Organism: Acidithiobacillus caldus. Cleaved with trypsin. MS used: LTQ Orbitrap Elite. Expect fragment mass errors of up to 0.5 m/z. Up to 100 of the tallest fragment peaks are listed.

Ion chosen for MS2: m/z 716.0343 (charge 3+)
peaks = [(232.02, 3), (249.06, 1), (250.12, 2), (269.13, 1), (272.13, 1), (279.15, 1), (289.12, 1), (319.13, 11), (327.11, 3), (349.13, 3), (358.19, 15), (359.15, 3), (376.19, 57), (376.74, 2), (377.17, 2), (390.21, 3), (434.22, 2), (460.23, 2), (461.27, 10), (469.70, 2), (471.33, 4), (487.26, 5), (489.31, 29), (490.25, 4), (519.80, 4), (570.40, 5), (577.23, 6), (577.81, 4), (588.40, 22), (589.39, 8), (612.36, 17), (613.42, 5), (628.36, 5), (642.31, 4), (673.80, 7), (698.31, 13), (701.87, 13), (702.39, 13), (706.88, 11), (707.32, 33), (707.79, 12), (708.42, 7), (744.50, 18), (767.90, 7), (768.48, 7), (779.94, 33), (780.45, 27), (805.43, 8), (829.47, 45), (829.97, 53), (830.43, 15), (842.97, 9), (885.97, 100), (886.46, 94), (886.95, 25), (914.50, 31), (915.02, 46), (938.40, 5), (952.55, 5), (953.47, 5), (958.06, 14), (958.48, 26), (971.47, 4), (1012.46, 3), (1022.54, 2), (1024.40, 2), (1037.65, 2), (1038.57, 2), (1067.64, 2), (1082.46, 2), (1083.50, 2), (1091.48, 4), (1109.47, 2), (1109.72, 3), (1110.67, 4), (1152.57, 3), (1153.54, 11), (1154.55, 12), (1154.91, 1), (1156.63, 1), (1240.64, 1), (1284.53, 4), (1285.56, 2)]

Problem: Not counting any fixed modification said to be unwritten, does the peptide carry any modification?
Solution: None to report.

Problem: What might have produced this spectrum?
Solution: RGGEVLPGGDVSDYGVVLGSGR
Assignment confidence: secure
Other candidates: none close

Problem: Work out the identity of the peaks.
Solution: 232.02 [y2], 319.13 [y3], 358.19 [y4-H2O], 376.19 [y4], 489.31 [y5], 490.25 [y5 isotope], 570.40 [y6-H2O], 588.40 [y6], 589.39 [y6 isotope], 612.36 [b6], 613.42 [b6 isotope], 701.87 [b14^2], 744.50 [y8], 767.90 [y16^2], 779.94 [b16^2], 805.43 [b9-H2O], 829.47 [b17^2], 885.97 [b18^2], 914.50 [b19^2], 958.06 [b20^2 or y20-H2O^2], 1022.54 [y10], 1037.65 [b11], 1109.72 [y11]

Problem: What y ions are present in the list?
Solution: y2, y3, y4, y5, y6, y8, y10, y11 and y16.

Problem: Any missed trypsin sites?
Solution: 1, on the C-terminal side of R1.